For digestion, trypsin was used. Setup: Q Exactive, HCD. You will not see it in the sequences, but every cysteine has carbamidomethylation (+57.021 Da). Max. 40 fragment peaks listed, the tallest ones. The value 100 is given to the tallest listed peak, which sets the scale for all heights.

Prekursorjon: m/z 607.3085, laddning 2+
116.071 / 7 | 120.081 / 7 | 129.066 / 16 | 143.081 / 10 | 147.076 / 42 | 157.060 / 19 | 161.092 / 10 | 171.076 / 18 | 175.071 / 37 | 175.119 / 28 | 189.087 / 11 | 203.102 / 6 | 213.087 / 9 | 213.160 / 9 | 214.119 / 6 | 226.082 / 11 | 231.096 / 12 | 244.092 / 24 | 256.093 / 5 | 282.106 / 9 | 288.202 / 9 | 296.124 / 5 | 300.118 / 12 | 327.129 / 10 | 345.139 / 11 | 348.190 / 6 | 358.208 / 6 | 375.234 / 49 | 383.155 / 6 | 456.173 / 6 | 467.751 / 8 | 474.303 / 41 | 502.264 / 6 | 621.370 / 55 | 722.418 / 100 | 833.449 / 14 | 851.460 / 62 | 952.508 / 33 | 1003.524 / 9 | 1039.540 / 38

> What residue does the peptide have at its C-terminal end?
Arginine, written R.

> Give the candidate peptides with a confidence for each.
SSSTETFVSIR
Assignment confidence: 0.99

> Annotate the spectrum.
- y6, 722.42
- y7, 851.46
- y5, 621.37
- y3, 375.23
- a2, 147.08
- y4, 474.30
- y9, 1039.54
- b2, 175.07
- y8, 952.51
- y1, 175.12
- b3-18, 244.09
- b2-18, 157.06
- internal-ST-18, 171.08
- y7-18, 833.45
- internal-TE, 231.10
- internal-ST, 189.09
- b4-18, 345.14
- internal-ST-28, 161.09
- internal-TE-18, 213.09
- y2, 288.20
- y8-18^2, 467.75
- Imm-F, 120.08
- y3-17, 358.21
- internal-TE-28, 203.10
- internal-TFV, 348.19

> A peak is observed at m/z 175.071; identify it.
m/z 175.071 is b2: the first 2 residues (SS), charge 1+.